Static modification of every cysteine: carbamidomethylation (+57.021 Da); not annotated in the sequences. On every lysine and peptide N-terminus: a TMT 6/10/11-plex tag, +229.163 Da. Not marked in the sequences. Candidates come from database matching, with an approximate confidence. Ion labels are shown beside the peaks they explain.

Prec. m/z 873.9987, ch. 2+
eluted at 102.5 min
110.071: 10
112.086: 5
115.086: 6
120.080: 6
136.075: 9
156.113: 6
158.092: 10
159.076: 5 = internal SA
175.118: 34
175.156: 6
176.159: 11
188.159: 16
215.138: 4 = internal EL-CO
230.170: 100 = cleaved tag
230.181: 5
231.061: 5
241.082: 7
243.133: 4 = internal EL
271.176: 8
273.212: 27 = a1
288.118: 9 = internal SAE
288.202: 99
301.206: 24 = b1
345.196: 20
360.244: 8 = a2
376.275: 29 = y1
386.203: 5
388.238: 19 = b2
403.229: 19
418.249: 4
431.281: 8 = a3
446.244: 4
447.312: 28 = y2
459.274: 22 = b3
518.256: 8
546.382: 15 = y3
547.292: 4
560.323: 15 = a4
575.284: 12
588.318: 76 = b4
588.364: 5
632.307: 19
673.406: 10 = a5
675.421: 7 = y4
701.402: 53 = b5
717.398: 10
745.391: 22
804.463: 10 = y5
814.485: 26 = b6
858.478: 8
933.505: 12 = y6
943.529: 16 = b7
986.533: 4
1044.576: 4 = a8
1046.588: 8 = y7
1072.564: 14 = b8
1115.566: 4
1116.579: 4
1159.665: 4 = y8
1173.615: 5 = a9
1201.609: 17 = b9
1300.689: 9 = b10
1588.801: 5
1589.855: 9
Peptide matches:
- ASAELIEEEVAK (99%)
Modifications: only the fixed ones | Elemental formula: C71[13C]8H133N15[15N]2O26 | Theoretical neutral mass: 1745.9817 Da | Explained intensity: 59% | Bond coverage: 11 of 11 | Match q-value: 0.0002 | Source protein: Histidine--tRNA ligase, cytoplasmic (HARS1, P12081) | Location: 26-37 | Protein's organism: Homo sapiens | Neutral mass: 1745.983 Da | Residues the ladder does not order: none

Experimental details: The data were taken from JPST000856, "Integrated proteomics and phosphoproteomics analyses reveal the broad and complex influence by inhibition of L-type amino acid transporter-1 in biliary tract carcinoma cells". Sample: Homo sapiens. Conditions of this sample: strain: KKU-100; material: biliary tract cancer cells; extract: whole proteome. Enzyme used for proteolysis: trypsin. Which instrument? Q Exactive.